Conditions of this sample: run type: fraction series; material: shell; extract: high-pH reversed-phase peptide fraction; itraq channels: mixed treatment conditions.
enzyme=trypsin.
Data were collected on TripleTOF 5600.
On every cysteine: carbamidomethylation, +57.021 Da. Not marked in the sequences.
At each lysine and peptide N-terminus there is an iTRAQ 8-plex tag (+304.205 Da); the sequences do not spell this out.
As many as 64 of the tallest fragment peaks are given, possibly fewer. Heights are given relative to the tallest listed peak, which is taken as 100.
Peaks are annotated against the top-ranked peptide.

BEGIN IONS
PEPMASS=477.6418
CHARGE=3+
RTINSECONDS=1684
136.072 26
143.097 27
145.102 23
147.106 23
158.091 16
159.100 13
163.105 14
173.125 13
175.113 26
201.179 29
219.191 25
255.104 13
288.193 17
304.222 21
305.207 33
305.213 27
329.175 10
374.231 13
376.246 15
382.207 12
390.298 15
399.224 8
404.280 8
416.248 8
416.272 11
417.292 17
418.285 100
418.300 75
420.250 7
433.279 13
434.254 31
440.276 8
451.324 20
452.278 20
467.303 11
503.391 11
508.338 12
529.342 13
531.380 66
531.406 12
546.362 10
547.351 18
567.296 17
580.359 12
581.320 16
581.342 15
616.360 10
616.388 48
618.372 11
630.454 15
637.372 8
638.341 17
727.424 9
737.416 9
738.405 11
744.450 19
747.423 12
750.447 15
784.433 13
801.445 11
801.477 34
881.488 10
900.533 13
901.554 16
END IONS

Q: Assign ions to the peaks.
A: 416.272 y(3) +QLR, 529.342 y(4) +I, 616.388 y(5) +S, 744.450 y(6) +Q, 801.445 y(7) +G, 900.533 y(8) +V, 418.300 b(1) +L, 531.380 b(2) +I, 630.454 b(3) +V, 158.091 y(1)-NH3, 727.424 y(6)-NH3, 784.433 y(7)-NH3, 390.298 a(1), 503.391 a(2), 305.213 whole tag

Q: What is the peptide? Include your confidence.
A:
  LIVGQSIQLR - 0.99

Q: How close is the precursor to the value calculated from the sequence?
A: The theoretical value, m/z 477.6381, yields a relative error of +7.8 ppm.

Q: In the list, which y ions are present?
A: y3, y4, y5, y6, y7 and y8.